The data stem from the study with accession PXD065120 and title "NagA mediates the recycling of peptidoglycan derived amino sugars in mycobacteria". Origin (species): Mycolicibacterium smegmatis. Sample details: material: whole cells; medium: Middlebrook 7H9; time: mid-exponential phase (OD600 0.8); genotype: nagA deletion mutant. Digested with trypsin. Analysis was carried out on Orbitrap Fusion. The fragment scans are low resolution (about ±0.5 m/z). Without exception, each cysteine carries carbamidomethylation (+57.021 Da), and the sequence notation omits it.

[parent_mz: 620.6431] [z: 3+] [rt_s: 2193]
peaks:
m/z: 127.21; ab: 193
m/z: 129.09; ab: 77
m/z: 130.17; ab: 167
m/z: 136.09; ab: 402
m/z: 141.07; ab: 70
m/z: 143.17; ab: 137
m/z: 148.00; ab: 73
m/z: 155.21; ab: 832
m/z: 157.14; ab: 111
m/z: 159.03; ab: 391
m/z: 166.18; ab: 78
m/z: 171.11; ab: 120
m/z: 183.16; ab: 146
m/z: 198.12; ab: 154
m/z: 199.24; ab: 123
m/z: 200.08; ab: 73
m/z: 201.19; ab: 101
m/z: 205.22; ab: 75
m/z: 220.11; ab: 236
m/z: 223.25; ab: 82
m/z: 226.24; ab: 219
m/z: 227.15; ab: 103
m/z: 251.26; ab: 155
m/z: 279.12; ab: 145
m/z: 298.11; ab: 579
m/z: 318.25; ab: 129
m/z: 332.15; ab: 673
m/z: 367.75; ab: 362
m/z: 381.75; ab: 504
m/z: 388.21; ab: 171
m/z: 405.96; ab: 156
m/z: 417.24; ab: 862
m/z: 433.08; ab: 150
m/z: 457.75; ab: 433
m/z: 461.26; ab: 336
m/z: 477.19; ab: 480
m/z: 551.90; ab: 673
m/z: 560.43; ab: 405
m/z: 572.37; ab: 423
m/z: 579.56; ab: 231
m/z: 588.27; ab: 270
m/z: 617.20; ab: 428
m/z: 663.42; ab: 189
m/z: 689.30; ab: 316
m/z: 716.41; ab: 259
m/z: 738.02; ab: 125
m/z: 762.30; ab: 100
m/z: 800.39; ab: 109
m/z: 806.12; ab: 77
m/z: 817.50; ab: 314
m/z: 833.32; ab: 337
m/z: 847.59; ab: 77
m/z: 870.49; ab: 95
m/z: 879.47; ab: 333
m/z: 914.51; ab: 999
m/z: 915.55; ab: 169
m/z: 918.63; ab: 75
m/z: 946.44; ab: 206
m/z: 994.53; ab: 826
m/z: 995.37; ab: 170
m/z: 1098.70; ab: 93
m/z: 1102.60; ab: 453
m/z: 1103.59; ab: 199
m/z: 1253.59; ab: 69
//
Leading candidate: HDSHWVALPQEGQTVR, 99%
Calculated mass: 1858.9074 Da
Precursor mass error: +0.0 ppm
Matched intensity: 40%
Backbone bonds with an ion: 9 of 15
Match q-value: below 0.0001
Neutral mass: 1858.907 Da
Stretches of unproven order: H1-D2, S3-H4, G12-R16
Fragment matches:
ion	m/z
b(2)²⁺	127.21
y(1)-H2O	157.14
immonium W	159.03
b(5)²⁺	332.15
b(6)²⁺	381.75
b(7)²⁺	417.24
y(8)²⁺	457.75
b(4)	477.19
y(5)	560.43
b(5)	663.42
y(6)	689.30
b(6)	762.30
y(7)-NH3	800.39
y(7)	817.50
b(7)	833.32
y(8)	914.51
y(8) iso1	915.55
b(8)	946.44
y(10)	1098.70